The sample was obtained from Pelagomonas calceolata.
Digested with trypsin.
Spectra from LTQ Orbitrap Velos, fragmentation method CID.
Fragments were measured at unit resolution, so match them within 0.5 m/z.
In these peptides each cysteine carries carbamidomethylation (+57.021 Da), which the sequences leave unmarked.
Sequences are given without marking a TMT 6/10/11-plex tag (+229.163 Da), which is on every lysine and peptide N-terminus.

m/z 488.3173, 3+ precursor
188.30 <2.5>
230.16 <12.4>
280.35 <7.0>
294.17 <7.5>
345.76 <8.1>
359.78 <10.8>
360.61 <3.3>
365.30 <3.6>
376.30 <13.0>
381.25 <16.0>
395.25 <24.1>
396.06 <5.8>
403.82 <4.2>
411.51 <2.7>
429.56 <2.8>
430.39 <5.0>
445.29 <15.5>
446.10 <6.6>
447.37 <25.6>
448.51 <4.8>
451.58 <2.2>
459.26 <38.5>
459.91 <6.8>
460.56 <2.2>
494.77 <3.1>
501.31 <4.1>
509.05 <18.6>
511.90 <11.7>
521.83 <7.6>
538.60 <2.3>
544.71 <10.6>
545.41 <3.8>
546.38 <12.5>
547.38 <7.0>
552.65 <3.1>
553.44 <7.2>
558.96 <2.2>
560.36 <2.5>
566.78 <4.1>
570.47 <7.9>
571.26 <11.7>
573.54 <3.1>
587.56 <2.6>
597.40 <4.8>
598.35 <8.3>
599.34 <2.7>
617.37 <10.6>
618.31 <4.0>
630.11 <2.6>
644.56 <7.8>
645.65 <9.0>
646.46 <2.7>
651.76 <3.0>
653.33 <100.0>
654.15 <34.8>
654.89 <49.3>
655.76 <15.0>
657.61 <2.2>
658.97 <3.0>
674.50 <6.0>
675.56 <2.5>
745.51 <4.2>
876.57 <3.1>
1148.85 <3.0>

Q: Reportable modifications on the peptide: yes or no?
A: The answer is no.

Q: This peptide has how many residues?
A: Length: 7 residues.

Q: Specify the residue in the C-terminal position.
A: K (lysine).

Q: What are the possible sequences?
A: KMAQVAK
Probability correct: 99%

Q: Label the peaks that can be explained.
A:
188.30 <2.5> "none"
230.16 <12.4> "none"
280.35 <7.0> "none"
294.17 <7.5> "none"
345.76 <8.1> "none"
359.78 <10.8> "b2^2+"
360.61 <3.3> "none"
365.30 <3.6> "none"
376.30 <13.0> "y1"
381.25 <16.0> "none"
395.25 <24.1> "b3^2+"
396.06 <5.8> "none"
403.82 <4.2> "none"
411.51 <2.7> "none"
429.56 <2.8> "none"
430.39 <5.0> "none"
445.29 <15.5> "none"
446.10 <6.6> "none"
447.37 <25.6> "y2"
448.51 <4.8> "y2 13C"
451.58 <2.2> "none"
459.26 <38.5> "b4^2+"
459.91 <6.8> "none"
460.56 <2.2> "none"
494.77 <3.1> "none"
501.31 <4.1> "none"
509.05 <18.6> "b5^2+"
511.90 <11.7> "none"
521.83 <7.6> "none"
538.60 <2.3> "none"
544.71 <10.6> "b6^2+"
545.41 <3.8> "none"
546.38 <12.5> "y3"
547.38 <7.0> "none"
552.65 <3.1> "none"
553.44 <7.2> "none"
558.96 <2.2> "none"
560.36 <2.5> "none"
566.78 <4.1> "none"
570.47 <7.9> "none"
571.26 <11.7> "none"
573.54 <3.1> "none"
587.56 <2.6> "b1"
597.40 <4.8> "none"
598.35 <8.3> "none"
599.34 <2.7> "none"
617.37 <10.6> "none"
618.31 <4.0> "none"
630.11 <2.6> "none"
644.56 <7.8> "none"
645.65 <9.0> "none"
646.46 <2.7> "none"
651.76 <3.0> "none"
653.33 <100.0> "none"
654.15 <34.8> "none"
654.89 <49.3> "none"
655.76 <15.0> "none"
657.61 <2.2> "none"
658.97 <3.0> "none"
674.50 <6.0> "y4"
675.56 <2.5> "y4 13C"
745.51 <4.2> "y5"
876.57 <3.1> "y6"
1148.85 <3.0> "none"